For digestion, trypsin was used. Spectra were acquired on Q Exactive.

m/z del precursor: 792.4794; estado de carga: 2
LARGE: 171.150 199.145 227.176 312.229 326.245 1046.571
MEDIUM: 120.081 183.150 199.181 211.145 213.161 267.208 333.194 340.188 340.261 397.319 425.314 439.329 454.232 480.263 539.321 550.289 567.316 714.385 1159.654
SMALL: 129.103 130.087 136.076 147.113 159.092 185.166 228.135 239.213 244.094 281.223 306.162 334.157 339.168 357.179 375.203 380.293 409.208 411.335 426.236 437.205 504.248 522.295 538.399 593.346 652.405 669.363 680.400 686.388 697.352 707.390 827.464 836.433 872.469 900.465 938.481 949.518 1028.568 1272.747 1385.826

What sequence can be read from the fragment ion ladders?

The neutral mass calculated from the precursor m/z 792.4794 and charge 2+ is 1582.944 Da.

y series (read from the C-terminus; start 19.018, water plus a proton):
y1 147.113: +128.095 = K
y2 333.194: +186.081 = W
y3 480.263: +147.069 = F
y4 593.346: +113.083 = L/I
y5 707.390: +114.044 = N
y6 836.433: +129.043 = E
y7 949.518: +113.085 = L/I
y8 1046.571: +97.053 = P
y9 1159.654: +113.083 = L/I
y10 1272.747: +113.093 = L/I
y11 1385.826: +113.079 = L/I
Last y -> MH+ (whole peptide): 198.13 = perhaps V + V

b-ion ladder, read starting at the N-terminus, from a single proton (1.007):
b2 199.145: +198.138 = perhaps V + V
b3 312.229: +113.084 = L/I
b4 425.314: +113.085 = L/I
b5 538.399: +113.085 = L/I

Together the steps give <198.138>LLLPLENLFWK, with each open stretch written as its mass. Mass does not tell L from I, so L stands for either.

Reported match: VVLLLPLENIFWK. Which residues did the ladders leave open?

VV accounts for the 198.138 gap (calc. 198.137).
The whole peptide comes to 1582.949 Da, against 1582.944 measured.

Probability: 99%
Peak labels: y1 (147.11); y2 (333.19); y3 (480.26); y4 (593.35); y5 (707.39); y6 (836.43); y7 (949.52); y8 (1046.57); y9 (1159.65); y10 (1272.75); y11 (1385.83); b2 (199.15); b3 (312.23); b4 (425.31); b5 (538.40); y1-H2O (129.10); y1-NH3 (130.09); y8-H2O (1028.57); a2 (171.15); a4 (397.32); LP-CO internal (183.15); VL-CO internal (185.17); LL-CO internal (199.18); LP internal (211.15); VL internal (213.16); LL internal (227.18); NI internal (228.14); EN internal (244.09); FW-CO internal (306.16); VLL internal (326.25); FW internal (334.16); LEN-H2O internal (339.17); PLE internal (340.19); LLL internal (340.26); LEN internal (357.18); NIF internal (375.20); VLLL internal (439.33); PLEN internal (454.23); ENIF internal (504.25); PLENI internal (567.32); PLENIF internal (714.39); immonium F (120.08); immonium W (159.09)